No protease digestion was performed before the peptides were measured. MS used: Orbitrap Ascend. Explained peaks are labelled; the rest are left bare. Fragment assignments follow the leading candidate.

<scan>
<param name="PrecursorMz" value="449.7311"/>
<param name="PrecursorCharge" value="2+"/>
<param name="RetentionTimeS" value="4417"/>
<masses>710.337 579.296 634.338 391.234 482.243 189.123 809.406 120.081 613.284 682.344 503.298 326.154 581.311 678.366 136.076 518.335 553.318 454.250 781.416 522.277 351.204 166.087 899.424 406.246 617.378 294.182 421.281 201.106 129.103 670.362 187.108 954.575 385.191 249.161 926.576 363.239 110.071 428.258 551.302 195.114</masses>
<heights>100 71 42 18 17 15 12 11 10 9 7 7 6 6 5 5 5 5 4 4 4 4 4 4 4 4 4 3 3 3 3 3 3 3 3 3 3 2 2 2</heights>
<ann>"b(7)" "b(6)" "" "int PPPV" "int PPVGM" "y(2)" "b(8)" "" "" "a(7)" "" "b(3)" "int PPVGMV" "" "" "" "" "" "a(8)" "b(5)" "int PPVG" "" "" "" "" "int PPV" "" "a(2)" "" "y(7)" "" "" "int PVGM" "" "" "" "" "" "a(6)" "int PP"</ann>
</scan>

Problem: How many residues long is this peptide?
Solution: Number of residues: 9.

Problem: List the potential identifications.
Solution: MPPPVGMVA
Certainty: near certain, 98%

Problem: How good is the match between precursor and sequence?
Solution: The theoretical value, m/z 449.7299, yields a relative error of +2.7 ppm.

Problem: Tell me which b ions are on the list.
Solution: b3, b5, b6, b7 and b8.